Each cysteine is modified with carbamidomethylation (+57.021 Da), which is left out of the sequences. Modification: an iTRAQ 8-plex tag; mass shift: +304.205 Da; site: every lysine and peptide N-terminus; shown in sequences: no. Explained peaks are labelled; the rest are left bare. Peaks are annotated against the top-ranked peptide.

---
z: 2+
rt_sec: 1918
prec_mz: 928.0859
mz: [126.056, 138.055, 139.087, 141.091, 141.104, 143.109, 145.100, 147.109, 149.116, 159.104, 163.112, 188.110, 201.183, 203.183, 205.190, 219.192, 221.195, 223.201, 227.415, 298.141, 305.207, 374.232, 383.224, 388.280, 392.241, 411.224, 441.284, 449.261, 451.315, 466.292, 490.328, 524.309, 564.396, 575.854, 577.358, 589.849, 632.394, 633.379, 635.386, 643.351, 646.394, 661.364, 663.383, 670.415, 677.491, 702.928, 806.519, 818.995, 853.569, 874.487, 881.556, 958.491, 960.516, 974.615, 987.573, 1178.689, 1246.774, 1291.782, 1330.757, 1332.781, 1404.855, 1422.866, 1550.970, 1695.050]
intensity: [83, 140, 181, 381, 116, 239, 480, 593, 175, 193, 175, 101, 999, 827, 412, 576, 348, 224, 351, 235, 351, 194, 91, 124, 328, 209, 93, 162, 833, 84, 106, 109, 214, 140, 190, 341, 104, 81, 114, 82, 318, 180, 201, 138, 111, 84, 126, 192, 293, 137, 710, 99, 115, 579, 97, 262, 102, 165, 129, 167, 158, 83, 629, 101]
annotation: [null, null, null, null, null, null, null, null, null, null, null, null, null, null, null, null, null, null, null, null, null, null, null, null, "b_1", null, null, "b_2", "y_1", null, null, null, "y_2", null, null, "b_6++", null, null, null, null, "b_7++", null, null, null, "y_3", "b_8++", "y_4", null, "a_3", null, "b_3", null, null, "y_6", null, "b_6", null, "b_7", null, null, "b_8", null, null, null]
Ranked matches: {"SGKPAELLK": "near certain, 99%"}
Calculated mass: 1854.1707 Da
Explained intensity: 29%
Backbone bonds with an ion: 7 of 8
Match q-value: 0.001
Protein match: Transketolase (TKT, A0A452FKN8)
Position in protein: 595-603
Organism: Capra hircus
Measured neutral mass: 1854.157 Da

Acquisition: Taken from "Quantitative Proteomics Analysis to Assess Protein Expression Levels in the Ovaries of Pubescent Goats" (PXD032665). Species: Capra hircus. The sample: strain: Anhui white goat; material: ovary; itraq mix: prepubertal and pubertal ovaries. The digesting enzyme was trypsin. Instrument used: Q Exactive HF.